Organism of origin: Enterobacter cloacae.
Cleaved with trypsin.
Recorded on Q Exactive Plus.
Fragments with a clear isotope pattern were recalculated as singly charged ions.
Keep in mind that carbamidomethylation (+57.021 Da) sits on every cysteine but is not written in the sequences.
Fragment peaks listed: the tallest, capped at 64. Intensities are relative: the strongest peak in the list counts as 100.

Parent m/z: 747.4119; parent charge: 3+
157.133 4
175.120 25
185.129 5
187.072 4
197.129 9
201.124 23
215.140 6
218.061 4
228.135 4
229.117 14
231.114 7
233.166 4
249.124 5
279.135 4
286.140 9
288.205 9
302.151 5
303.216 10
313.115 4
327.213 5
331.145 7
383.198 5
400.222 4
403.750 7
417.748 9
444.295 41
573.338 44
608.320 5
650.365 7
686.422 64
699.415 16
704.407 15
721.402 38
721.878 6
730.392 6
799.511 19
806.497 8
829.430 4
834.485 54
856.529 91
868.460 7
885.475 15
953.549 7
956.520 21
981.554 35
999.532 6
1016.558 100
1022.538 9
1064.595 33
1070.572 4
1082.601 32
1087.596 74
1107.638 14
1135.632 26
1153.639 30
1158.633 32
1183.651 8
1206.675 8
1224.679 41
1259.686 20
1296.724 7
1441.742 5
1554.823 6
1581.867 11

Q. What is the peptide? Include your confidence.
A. LGRPPEALFTAACGLLEGVLR
Conf.: very strong

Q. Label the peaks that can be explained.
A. y1 at 175.120; y2 at 288.205; y4 at 444.295; y5 at 573.338; y6 at 686.422; y7 at 799.511; y8 at 856.529; y9 at 1016.558; y10 at 1087.596; y11 at 1158.633; y12 at 1259.686; b3 at 327.213; b6 at 650.365; b7 at 721.402; b8 at 834.485; b8^2+ at 417.748; b9 at 981.554; b10 at 1082.601; b11 at 1153.639; b12 at 1224.679; b14 at 1441.742; b15 at 1554.823; y9-NH3 at 999.532; y10-NH3 at 1070.572; b10-H2O at 1064.595; b11-H2O at 1135.632; b12-H2O at 1206.675; a8 at 806.497; internal-AL-CO at 157.133; internal-AL at 185.129; internal-EG at 187.072; internal-CG at 218.061; internal-FT-H2O at 231.114; internal-FT at 249.124; internal-EGV at 286.140; internal-CGL at 331.145

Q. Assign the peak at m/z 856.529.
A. The ion y8 gives the peak at m/z 856.529; it corresponds to the last 8 residues (GLLEGVLR), charge 1+.